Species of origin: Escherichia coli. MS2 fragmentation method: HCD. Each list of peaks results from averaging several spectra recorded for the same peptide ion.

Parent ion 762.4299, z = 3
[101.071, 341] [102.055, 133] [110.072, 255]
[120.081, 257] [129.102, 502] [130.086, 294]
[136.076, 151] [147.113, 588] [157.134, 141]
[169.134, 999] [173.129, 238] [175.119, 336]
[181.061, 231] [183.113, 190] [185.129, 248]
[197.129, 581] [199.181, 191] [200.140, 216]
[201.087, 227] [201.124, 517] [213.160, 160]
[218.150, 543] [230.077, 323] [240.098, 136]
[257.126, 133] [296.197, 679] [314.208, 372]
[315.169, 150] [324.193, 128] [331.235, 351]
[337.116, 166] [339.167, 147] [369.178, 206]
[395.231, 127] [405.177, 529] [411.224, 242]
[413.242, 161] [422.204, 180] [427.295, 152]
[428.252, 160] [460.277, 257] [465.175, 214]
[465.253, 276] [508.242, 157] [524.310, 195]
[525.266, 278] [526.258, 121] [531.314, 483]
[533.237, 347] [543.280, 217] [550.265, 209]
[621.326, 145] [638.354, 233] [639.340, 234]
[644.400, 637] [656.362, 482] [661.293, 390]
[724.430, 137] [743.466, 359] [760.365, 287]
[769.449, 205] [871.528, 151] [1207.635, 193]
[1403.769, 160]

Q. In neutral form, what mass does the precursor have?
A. Neutral mass: 2284.268 Da; formula: (m/z − 1.00728) × 3.

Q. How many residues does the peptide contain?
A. Residue count: 20.

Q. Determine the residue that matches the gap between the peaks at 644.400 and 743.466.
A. Here the gap is 99.066, a match for valine (V) with its residue mass of 99.068.

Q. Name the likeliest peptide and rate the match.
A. LSLLNDILPVY(no2)QQVLAELAK (99%)

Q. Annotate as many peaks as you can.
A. 147.113 [y1+] | 218.150 [y2+] | 331.235 [y3+] | 460.277 [y4+] | 531.314 [y5+] | 644.400 [y6+] | 743.466 [y7+] | 871.528 [y8+] | 1207.635 [y10+] | 201.124 [b2+] | 314.208 [b3+] | 427.295 [b4+] | 656.362 [b6+] | 769.449 [b7+] | 129.102 [y1-H2O+] | 130.086 [y1-NH3+] | 200.140 [y2-H2O+] | 183.113 [b2-H2O+] | 296.197 [b3-H2O+] | 524.310 [b5-NH3+] | 638.354 [b6-H2O+] | 639.340 [b6-NH3+] | 173.129 [a2+] | 157.134 [int(LA-CO)] | 169.134 [int(PV-CO)] | 185.129 [int(LA)] | 197.129 [int(PV)] | 201.087 [int(AE)] | 213.160 [int(VL)] | 230.077 [int(ND)] | 257.126 [int(QQ)] | 337.116 [int(Y(no2)Q)] | 405.177 [int(PVY(no2))] | 413.242 [int(VLAE)] | 428.252 [int(SLLN)] | 465.175 [int(Y(no2)QQ)] | 533.237 [int(PVY(no2)Q)] | 661.293 [int(PVY(no2)QQ)] | 760.365 [int(PVY(no2)QQV)] | 101.071 [immonium Q] | 102.055 [immonium E] | 136.076 [immonium Y]